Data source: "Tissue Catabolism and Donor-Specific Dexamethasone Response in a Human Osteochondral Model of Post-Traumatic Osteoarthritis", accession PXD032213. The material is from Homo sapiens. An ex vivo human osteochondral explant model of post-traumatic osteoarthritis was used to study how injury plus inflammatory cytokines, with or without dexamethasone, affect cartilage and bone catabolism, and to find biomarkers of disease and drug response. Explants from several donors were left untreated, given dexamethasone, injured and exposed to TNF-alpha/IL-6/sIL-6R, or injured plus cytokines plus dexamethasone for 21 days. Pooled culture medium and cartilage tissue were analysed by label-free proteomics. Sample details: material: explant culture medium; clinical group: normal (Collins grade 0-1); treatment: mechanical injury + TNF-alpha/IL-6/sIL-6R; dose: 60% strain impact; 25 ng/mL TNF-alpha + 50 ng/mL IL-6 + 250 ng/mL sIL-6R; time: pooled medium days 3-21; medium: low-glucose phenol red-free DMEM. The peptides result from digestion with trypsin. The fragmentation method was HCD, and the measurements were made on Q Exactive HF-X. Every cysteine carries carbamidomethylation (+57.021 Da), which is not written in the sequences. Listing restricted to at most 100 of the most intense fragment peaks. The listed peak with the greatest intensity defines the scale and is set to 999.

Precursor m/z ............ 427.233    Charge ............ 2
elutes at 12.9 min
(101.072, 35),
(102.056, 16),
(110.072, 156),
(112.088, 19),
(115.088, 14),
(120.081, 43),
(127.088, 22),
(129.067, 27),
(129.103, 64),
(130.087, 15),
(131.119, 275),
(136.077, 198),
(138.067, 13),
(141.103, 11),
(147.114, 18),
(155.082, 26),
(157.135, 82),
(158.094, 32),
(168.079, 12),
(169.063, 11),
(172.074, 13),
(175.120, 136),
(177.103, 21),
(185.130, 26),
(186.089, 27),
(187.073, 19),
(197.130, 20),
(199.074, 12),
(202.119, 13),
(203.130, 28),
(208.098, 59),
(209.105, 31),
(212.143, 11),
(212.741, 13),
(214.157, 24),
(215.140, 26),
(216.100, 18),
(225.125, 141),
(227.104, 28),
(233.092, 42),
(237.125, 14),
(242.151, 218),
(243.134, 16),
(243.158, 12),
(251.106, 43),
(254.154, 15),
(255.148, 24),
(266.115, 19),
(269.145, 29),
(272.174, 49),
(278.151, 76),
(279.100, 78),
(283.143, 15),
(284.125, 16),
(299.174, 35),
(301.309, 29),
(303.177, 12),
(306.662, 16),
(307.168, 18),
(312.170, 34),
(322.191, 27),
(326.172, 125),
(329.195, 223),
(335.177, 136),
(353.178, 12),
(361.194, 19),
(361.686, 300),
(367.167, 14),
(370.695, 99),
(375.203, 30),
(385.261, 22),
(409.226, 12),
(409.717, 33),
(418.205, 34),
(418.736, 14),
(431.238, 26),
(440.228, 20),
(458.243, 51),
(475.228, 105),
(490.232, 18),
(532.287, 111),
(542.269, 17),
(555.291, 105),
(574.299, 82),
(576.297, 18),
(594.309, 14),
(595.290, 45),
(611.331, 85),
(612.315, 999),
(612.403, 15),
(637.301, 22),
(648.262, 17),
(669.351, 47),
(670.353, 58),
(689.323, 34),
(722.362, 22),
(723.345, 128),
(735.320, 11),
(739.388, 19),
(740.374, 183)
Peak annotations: 101.072 a2; 112.088 imm. R-NH3; 129.067 b2; 158.094 y1-NH3; 175.120 y1; 214.157 a3; 242.151 b3; 255.148 y2-NH3; 272.174 y2; 278.151 y5^2; 284.125 int(GPQ(deam)); 299.174 b4; 306.662 y6^2; 312.170 y3-NH3; 329.195 y3; 440.228 y4-H2O; 458.243 y4; 555.291 y5; 595.290 y6-NH3; 612.315 y6
Leading candidate: AGLGPQ(deam)GPR (99%)
PTMs: deamidation on Q6
Calculated monoisotopic mass: 852.4454 Da
Explained intensity: 37%
Backbone bonds with an ion: 7 of 8
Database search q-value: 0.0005
Observed mass: 852.451 Da